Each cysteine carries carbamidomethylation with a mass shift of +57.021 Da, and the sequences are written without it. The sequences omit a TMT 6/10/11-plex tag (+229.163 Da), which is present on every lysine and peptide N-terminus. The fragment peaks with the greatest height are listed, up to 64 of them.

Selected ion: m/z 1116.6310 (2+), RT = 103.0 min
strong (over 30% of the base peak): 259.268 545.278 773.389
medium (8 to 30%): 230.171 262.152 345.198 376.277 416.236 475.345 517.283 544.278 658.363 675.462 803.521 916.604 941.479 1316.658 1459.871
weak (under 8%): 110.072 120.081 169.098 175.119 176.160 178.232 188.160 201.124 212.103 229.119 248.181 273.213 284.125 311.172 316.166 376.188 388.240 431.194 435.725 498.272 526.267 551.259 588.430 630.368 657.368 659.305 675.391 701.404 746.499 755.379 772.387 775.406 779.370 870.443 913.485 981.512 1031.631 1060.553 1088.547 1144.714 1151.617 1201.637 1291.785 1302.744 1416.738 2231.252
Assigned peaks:
* 376.277 = y1
* 475.345 = y2
* 588.430 = y3
* 675.462 = y4
* 746.499 = y5
* 803.521 = y6
* 916.604 = y7
* 1031.631 = y8
* 1144.714 = y9
* 1291.785 = y10
* 1459.871 = y12
* 345.198 = b1
* 416.236 = b2
* 545.278 = b3
* 658.363 = b4
* 773.389 = b5
* 870.443 = b6
* 941.479 = b7
* 1088.547 = b8
* 1201.637 = b9
* 1316.658 = b10
* 755.379 = b5-H2O
* 388.240 = a2
* 517.283 = a3
* 630.368 = a4
* 913.485 = a7
* 1060.553 = a8
* 169.098 = int PA
* 201.124 = int SL
* 229.119 = int ID
* 284.125 = int DPA
* 316.166 = int PAF
* 376.188 = int FLD
* 431.194 = int DPAF
* 544.278 = int PAFLD
* 120.081 = imm F
* 230.171 = tag ion
Candidate: DAEIDPAFLDIGASLVK (99%)
Error: +0.9 ppm; Explained intensity: 71%; Bond coverage: 16 of 16; From protein: Uncharacterized protein YugN (yugN, O05246); Location: 110-126; Order taken from the database: none

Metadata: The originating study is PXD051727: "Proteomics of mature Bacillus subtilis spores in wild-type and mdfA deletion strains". Sample organism: Bacillus subtilis PY79. Experimental condition: strain: PY79; material: mature spores; extract: high pH reversed-phase peptide fraction; fraction: 4. Protease for the digest: trypsin. Mass spectrometer used: Orbitrap Fusion.